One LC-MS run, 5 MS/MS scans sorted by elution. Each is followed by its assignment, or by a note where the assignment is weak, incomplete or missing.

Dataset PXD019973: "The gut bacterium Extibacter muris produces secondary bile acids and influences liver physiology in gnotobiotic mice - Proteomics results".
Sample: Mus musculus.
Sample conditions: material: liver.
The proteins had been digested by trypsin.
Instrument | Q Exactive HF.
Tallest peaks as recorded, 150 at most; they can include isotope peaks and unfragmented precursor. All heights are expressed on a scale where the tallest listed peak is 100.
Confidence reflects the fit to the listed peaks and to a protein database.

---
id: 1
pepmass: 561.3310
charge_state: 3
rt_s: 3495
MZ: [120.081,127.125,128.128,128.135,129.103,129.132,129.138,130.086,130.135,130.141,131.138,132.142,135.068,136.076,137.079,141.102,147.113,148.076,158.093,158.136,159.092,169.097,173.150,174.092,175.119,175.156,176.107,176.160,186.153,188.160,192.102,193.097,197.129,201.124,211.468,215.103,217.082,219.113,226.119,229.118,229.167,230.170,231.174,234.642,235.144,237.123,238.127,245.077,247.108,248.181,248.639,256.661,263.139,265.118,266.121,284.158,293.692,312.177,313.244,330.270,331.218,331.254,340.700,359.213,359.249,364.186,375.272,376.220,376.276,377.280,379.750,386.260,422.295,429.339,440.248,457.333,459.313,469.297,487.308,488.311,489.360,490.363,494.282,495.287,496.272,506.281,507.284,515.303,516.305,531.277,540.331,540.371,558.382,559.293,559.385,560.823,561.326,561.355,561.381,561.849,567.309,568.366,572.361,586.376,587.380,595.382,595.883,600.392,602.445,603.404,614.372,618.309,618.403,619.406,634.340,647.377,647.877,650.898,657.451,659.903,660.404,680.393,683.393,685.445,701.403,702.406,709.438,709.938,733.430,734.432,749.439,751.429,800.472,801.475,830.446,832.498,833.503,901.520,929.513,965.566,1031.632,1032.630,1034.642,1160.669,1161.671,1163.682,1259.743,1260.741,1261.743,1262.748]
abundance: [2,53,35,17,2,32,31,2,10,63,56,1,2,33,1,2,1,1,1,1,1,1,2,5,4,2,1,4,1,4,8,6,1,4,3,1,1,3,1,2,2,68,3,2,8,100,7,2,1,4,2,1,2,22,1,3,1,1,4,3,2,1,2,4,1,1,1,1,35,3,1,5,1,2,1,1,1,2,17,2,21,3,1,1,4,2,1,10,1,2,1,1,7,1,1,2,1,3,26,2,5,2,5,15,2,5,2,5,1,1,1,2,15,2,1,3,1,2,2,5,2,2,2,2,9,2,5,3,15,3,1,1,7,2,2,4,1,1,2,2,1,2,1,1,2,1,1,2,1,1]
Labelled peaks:
m/z 237.12: a2
m/z 230.17: cleaved tag
m/z 130.14: reporter
m/z 131.14: reporter
m/z 127.13: reporter
m/z 128.13: reporter
m/z 376.28: y1
m/z 136.08: immonium Y
m/z 129.13: reporter
m/z 129.14: reporter
m/z 265.12: b2
m/z 489.36: y2
m/z 128.14: reporter
m/z 487.31: internal-EK[+229.1629]
m/z 586.38: y6-H2O^2+
m/z 618.40: y3
m/z 733.43: y4
m/z 130.14: reporter
m/z 701.40: internal-EK[+229.1629]VD
m/z 235.14: internal-YV-CO
m/z 238.13: a2 isotope
m/z 572.36: internal-K[+229.1629]VD
m/z 709.44: y8^2+
m/z 595.38: y6^2+
m/z 600.39: y3-H2O
m/z 659.90: y7^2+
m/z 832.50: y5
m/z 201.12: internal-VE-CO
m/z 734.43: y4 isotope
m/z 377.28: y1 isotope
m/z 709.94: y8^2+ isotope
m/z 490.36: y2 isotope
m/z 231.17: cleaved tag isotope
m/z 685.45: internal-VEK[+229.1629]V
m/z 619.41: y3 isotope
m/z 429.34: internal-K[+229.1629]V-CO
m/z 650.90: y7-H2O^2+
m/z 229.12: internal-VE
m/z 595.88: y6^2+ isotope
m/z 660.40: y7^2+ isotope
m/z 245.08: internal-DE
m/z 702.41: internal-EK[+229.1629]VD isotope
m/z 488.31: internal-EK[+229.1629] isotope
m/z 263.14: internal-YV
m/z 469.30: internal-EK[+229.1629]-H2O
m/z 359.25: y1-NH3
m/z 364.19: b3
m/z 457.33: internal-K[+229.1629]V
m/z 215.10: internal-VD
m/z 132.14: reporter isotope
m/z 266.12: b2 isotope
m/z 217.08: internal-DE-CO
m/z 749.44: internal-YVEK[+229.1629]
m/z 459.31: internal-EK[+229.1629]-CO
m/z 833.50: y5 isotope
m/z 247.11: b2-H2O
m/z 137.08: immonium Y isotope
Interpretation: TYVEK[+229.1629]VDELK[+229.1629]
Chance of being right: 0.99
Also possible: none
Matched intensity: 77%; Protein match: Acyl-CoA-binding protein (Dbi, P31786); Organism: Mus musculus; Precursor neutral mass: 1680.971 Da

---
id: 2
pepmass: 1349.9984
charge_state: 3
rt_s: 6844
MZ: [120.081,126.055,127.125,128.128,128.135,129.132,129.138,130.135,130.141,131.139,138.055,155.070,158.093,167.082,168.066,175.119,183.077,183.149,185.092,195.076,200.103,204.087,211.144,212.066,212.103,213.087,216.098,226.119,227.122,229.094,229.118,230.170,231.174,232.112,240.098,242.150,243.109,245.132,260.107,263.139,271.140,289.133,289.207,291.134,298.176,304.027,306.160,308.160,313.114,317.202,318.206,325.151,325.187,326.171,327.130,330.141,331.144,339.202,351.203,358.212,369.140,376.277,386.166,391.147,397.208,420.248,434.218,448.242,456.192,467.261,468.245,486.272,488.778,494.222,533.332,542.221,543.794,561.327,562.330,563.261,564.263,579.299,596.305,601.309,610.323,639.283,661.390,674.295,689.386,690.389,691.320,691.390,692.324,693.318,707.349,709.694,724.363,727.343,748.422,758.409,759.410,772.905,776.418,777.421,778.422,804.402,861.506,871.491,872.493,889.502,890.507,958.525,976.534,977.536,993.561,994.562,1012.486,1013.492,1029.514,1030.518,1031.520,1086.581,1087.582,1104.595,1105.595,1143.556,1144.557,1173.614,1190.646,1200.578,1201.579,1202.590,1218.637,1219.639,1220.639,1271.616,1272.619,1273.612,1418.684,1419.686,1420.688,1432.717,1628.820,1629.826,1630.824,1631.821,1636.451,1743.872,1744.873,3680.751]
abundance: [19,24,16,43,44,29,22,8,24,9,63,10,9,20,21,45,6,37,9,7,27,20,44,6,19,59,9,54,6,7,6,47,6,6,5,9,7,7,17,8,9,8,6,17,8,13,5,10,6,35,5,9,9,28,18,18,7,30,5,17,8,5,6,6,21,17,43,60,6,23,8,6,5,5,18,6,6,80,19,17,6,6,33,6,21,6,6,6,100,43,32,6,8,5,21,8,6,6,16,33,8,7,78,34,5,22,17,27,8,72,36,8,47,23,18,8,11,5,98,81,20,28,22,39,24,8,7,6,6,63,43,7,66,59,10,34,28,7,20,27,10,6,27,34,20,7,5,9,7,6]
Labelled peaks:
m/z 689.39: b4
m/z 1029.51: y8
m/z 1030.52: y8 isotope
m/z 561.33: b3
m/z 776.42: b5
m/z 889.50: b6
m/z 1218.64: b9
m/z 1200.58: y10
m/z 448.24: b2
m/z 213.09: internal-PD
m/z 1219.64: b9 isotope
m/z 226.12: internal-PQ
m/z 230.17: cleaved tag
m/z 976.53: b7
m/z 175.12: y1
m/z 128.14: reporter
m/z 211.14: internal-PL
m/z 1201.58: y10 isotope
m/z 128.13: reporter
m/z 434.22: y3
m/z 690.39: b4 isotope
m/z 1104.60: b8
m/z 183.15: internal-PL-CO
m/z 890.51: b6 isotope
m/z 317.20: b1
m/z 1271.62: y11
m/z 1629.83: y14 isotope
m/z 777.42: b5 isotope
m/z 596.31: internal-PQLQE
m/z 758.41: b5-H2O
m/z 691.32: y5
m/z 339.20: internal-PQL
m/z 129.13: reporter
m/z 1272.62: y11 isotope
m/z 1086.58: b8-H2O
m/z 326.17: internal-PDL
m/z 1419.69: y12 isotope
m/z 871.49: b6-H2O
m/z 1628.82: y14
m/z 200.10: internal-AQ
m/z 130.14: reporter
m/z 1105.60: b8 isotope
m/z 977.54: b7 isotope
m/z 467.26: internal-PQLQ
m/z 129.14: reporter
m/z 1087.58: b8-H2O isotope
m/z 804.40: y6
m/z 397.21: internal-PDLA
m/z 1630.82: y14 2nd isotope
m/z 1418.68: y12
m/z 1031.52: y8 2nd isotope
m/z 562.33: b3 isotope
m/z 212.10: internal-NP
m/z 120.08: immonium F
m/z 330.14: internal-SQN
m/z 327.13: internal-NPD
m/z 533.33: a3
m/z 358.21: internal-PLF
m/z 861.51: a6
m/z 260.11: internal-QM
m/z 563.26: y4
m/z 420.25: a2
m/z 127.13: reporter
m/z 748.42: a5
m/z 1012.49: y8-NH3
m/z 1420.69: y12 2nd isotope
m/z 1220.64: b9 2nd isotope
m/z 271.14: internal-AAQ
m/z 131.14: reporter
m/z 216.10: internal-QS
m/z 242.15: internal-LQ
m/z 158.09: y1-NH3
m/z 185.09: internal-PD-CO
m/z 958.53: b7-H2O
m/z 289.13: y2-NH3
m/z 872.49: b6-H2O isotope
m/z 130.14: reporter
m/z 1143.56: y9
m/z 468.25: internal-PDLAA
m/z 759.41: b5-H2O isotope
m/z 692.32: y5 isotope
m/z 243.11: internal-QN
m/z 1202.59: y10 2nd isotope
m/z 1144.56: y9 isotope
m/z 1631.82: y14 3rd isotope
m/z 245.13: internal-ML
m/z 331.14: internal-AQM
m/z 1273.61: y11 2nd isotope
m/z 232.11: internal-QM-CO
m/z 486.27: internal-PLFAG
m/z 691.39: b4 2nd isotope
m/z 227.12: internal-PQ isotope
m/z 231.17: cleaved tag isotope
m/z 724.36: internal-PQLQEQ
m/z 661.39: a4
m/z 674.30: y5-NH3
m/z 386.17: internal-QEQ
m/z 564.26: y4 isotope
m/z 229.12: internal-DL
m/z 289.21: a1
m/z 1190.65: a9
m/z 391.15: internal-QMM
m/z 306.16: y2
m/z 1013.49: y8-NH3 isotope
m/z 778.42: b5 2nd isotope
m/z 318.21: b1 isotope
Interpretation: [+229.1629]-SMLQSLSQNPDLAAQMMLNN[+0.9840]PLFAGNPQLQEQMR selected as M+2
Chance of being right: 0.50
Also possible: [+229.1629]-SMLQSLSQNPDLAAQMMLN[+0.9840]NPLFAGNPQLQEQMR selected as M+2 (confidence 0.25); [+229.1629]-SMLQSLSQNPDLAAQ[+0.9840]MMLNNPLFAGNPQLQEQMR selected as M+2 (confidence 0.10); [+229.1629]-SMLQSLSQNPDLAAQMMLNNPLFAGNPQLQEQMR selected as M+3 (confidence 0.05)
The extra dalton could be deamidation or an isotope peak.
Protein match: Ubiquilin-1 (Ubqln1, Q8R317); Organism: Mus musculus; Precursor neutral mass: 4046.973 Da (M+2 peak)

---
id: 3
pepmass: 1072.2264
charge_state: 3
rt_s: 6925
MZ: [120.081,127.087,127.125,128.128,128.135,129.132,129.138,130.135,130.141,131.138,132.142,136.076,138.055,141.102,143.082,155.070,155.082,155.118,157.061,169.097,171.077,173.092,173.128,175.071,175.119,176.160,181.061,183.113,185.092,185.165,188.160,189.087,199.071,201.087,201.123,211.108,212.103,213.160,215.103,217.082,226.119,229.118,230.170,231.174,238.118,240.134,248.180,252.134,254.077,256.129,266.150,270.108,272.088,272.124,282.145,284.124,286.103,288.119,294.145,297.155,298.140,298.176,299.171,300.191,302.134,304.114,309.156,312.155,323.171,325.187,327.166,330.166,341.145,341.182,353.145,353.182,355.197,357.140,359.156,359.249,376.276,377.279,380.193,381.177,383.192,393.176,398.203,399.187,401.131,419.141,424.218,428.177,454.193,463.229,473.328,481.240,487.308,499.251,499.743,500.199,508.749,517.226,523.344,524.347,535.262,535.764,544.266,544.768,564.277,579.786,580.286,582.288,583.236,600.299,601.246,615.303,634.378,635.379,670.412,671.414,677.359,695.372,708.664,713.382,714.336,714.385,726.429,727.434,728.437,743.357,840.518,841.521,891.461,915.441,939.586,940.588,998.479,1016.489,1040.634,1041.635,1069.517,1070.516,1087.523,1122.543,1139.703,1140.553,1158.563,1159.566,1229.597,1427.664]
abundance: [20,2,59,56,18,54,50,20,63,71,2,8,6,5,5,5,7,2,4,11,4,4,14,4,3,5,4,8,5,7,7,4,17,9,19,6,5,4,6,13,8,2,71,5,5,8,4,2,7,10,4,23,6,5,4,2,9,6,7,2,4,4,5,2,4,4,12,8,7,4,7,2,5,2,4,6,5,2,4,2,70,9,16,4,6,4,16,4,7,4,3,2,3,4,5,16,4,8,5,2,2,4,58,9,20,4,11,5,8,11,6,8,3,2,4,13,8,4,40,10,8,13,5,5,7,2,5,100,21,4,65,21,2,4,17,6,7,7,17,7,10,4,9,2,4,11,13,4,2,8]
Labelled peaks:
m/z 727.43: y4
m/z 131.14: reporter
m/z 230.17: cleaved tag
m/z 376.28: y1
m/z 840.52: y5
m/z 130.14: reporter
m/z 127.13: reporter
m/z 523.34: y2
m/z 128.13: reporter
m/z 129.13: reporter
m/z 129.14: reporter
m/z 670.41: y3
m/z 270.11: internal-DTA-H2O
m/z 728.44: y4 isotope
m/z 841.52: y5 isotope
m/z 130.14: reporter
m/z 120.08: immonium F
m/z 201.12: internal-LS
m/z 128.14: reporter
m/z 1040.63: y7
m/z 199.07: internal-DT-H2O
m/z 939.59: y6
m/z 380.19: b5-H2O
m/z 398.20: b5
m/z 481.24: b6-H2O
m/z 173.13: internal-LS-CO
m/z 1158.56: b13
m/z 217.08: internal-DT
m/z 695.37: b8-H2O
m/z 309.16: b4-H2O
m/z 1140.55: b13-H2O
m/z 169.10: internal-PA
m/z 256.13: b3
m/z 1069.52: b12-H2O
m/z 671.41: y3 isotope
m/z 524.35: y2 isotope
m/z 1087.52: b12
m/z 377.28: y1 isotope
m/z 201.09: internal-AE
m/z 286.10: internal-SDT-H2O
m/z 183.11: internal-LS-H2O
m/z 240.13: internal-PAA
m/z 499.25: b6
m/z 226.12: internal-GPA
m/z 1427.66: b16-H2O
m/z 312.16: internal-ESL-H2O
m/z 582.29: b7-H2O
m/z 1041.64: y7 isotope
m/z 155.08: internal-GP
m/z 998.48: b11-H2O
m/z 185.17: internal-LV-CO
m/z 1016.49: b11
m/z 327.17: b4
m/z 288.12: internal-DTA
m/z 940.59: y6 isotope
m/z 211.11: internal-EV-H2O
m/z 215.10: internal-VD
m/z 141.10: internal-PA-CO
m/z 238.12: b3-H2O
m/z 143.08: internal-AA
m/z 231.17: cleaved tag isotope
m/z 713.38: b8
m/z 272.12: internal-AAE
m/z 299.17: a4
m/z 189.09: internal-DT-CO
m/z 1159.57: b13 isotope
m/z 915.44: b10
m/z 175.07: internal-SS
m/z 304.11: internal-SDT
m/z 419.14: internal-DSSE
m/z 302.13: internal-VDS
m/z 213.16: internal-LV
m/z 173.09: internal-AT
m/z 1070.52: b12-H2O isotope
m/z 1139.70: y8
m/z 359.16: internal-DTAA
m/z 157.06: internal-SS-H2O
m/z 1229.60: b14
m/z 284.12: internal-VDS-H2O
m/z 229.12: internal-EV
m/z 600.30: b7
m/z 359.25: y1-NH3
m/z 714.39: b8 isotope
m/z 300.19: internal-SLV
m/z 297.16: internal-GPAA
m/z 330.17: internal-ESL
m/z 132.14: reporter isotope
m/z 341.18: internal-PAAT
m/z 127.09: internal-GP-CO
Interpretation: TGPAATTLSDTAAAESLVDSSEVTVIGFFK[+229.1629]
Chance of being right: 0.99
Also possible: none
Matched intensity: 81%; Protein match: Protein disulfide-isomerase (P4hb, P09103); Organism: Mus musculus; Precursor neutral mass: 3213.657 Da

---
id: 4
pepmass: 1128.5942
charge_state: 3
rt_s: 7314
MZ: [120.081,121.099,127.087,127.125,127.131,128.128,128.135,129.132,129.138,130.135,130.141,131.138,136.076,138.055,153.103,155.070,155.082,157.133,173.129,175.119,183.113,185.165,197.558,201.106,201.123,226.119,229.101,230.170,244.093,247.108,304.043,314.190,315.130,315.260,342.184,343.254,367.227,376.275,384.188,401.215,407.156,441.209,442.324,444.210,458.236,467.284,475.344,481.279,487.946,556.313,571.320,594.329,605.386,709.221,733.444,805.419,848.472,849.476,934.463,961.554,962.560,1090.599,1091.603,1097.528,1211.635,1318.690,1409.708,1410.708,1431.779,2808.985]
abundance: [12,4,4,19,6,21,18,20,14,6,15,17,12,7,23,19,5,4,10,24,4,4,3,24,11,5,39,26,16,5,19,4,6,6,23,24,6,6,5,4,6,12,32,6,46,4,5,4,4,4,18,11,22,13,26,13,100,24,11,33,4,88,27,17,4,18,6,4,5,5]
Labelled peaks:
m/z 848.47: b5
m/z 1090.60: b7
m/z 458.24: y4
m/z 229.10: internal-PM
m/z 961.55: b6
m/z 442.32: b2
m/z 1091.60: b7 isotope
m/z 230.17: cleaved tag
m/z 733.44: b4
m/z 175.12: y1
m/z 201.11: internal-PM-CO
m/z 849.48: b5 isotope
m/z 343.25: b1
m/z 342.18: internal-PMI
m/z 605.39: b3
m/z 128.13: reporter
m/z 129.13: reporter
m/z 127.13: reporter
m/z 571.32: y5
m/z 128.14: reporter
m/z 1318.69: b9
m/z 1097.53: y9
m/z 131.14: reporter
m/z 244.09: internal-QD
m/z 130.14: reporter
m/z 129.14: reporter
m/z 805.42: y7
m/z 120.08: immonium F
m/z 136.08: immonium Y
m/z 441.21: y4-NH3
m/z 934.46: y8
m/z 201.12: internal-VT
m/z 173.13: internal-VT-CO
m/z 130.14: reporter
m/z 407.16: internal-YQD
m/z 315.13: internal-QDA
m/z 315.26: a1
m/z 444.21: internal-TVQD
m/z 1409.71: y12
m/z 127.13: reporter
m/z 155.08: internal-GP
m/z 384.19: y3-NH3
m/z 1431.78: b10
m/z 127.09: internal-GP-CO
m/z 1410.71: y12 isotope
m/z 962.56: b6 isotope
m/z 183.11: internal-VT-H2O
m/z 401.22: y3
Interpretation: [+229.1629]-IVYQDIEPMIVTVQDALQYESFIGPER selected as M+1
Chance of being right: 0.98
Also possible: none
Matched intensity: 85%; Protein match: Aldehyde oxidase 3 (Aox3, G3X982); Organism: Mus musculus; Precursor neutral mass: 3382.761 Da (M+1 peak)

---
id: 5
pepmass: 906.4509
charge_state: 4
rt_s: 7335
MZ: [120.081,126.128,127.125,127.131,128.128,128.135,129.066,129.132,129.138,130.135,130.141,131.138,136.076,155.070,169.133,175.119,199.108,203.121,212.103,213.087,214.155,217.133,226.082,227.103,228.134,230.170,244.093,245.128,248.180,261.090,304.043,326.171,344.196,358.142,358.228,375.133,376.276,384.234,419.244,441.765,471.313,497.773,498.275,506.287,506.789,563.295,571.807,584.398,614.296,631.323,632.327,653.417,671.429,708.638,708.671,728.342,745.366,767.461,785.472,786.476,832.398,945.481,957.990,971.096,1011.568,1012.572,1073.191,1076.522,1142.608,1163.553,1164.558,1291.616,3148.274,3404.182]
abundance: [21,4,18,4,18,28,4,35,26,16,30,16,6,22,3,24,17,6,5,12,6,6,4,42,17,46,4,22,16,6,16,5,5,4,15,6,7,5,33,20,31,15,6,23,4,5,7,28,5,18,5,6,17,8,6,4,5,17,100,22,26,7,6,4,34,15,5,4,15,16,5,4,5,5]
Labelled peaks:
m/z 785.47: b5
m/z 230.17: cleaved tag
m/z 227.10: internal-PE
m/z 129.13: reporter
m/z 1011.57: b7
m/z 419.24: y3
m/z 471.31: b2
m/z 130.14: reporter
m/z 128.14: reporter
m/z 584.40: b3
m/z 832.40: y7
m/z 129.14: reporter
m/z 175.12: y1
m/z 786.48: b5 isotope
m/z 245.13: internal-PF
m/z 120.08: immonium F
m/z 127.13: reporter
m/z 631.32: y5
m/z 128.13: reporter
m/z 671.43: b4
m/z 199.11: internal-PE-CO
m/z 767.46: b5-H2O
m/z 228.13: internal-VQ
m/z 1163.55: y10
m/z 130.14: reporter
m/z 131.14: reporter
m/z 1012.57: b7 isotope
m/z 358.23: b1
m/z 1142.61: b8
m/z 213.09: internal-PD
m/z 945.48: y8
m/z 217.13: internal-PF-CO
m/z 653.42: b4-H2O
m/z 375.13: internal-MEN
m/z 261.09: internal-EM
m/z 614.30: y5-NH3
m/z 745.37: y6
m/z 212.10: internal-NP
m/z 1164.56: y10 isotope
m/z 326.17: internal-PDL
m/z 344.20: internal-PFV
m/z 632.33: y5 isotope
m/z 126.13: reporter
m/z 1076.52: y9
m/z 1291.62: y11
m/z 244.09: internal-EN
m/z 728.34: y6-NH3
m/z 127.13: reporter
m/z 226.08: internal-EN-H2O
m/z 358.14: internal-PEM
Interpretation: [+229.1629]-QLLSNPEMMVQIMENPFVQSMLSNPDLMR selected as M+1
Chance of being right: 0.90
Also possible: [+229.1629]-QLLSNPEMMVQIMEN[+0.9840]PFVQSMLSNPDLMR (confidence 0.05)
The extra dalton could be deamidation or an isotope peak.
Matched intensity: 80%; Protein match: Ubiquilin-1 (Ubqln1, Q8R317); Organism: Mus musculus; Precursor neutral mass: 3621.774 Da (M+1 peak)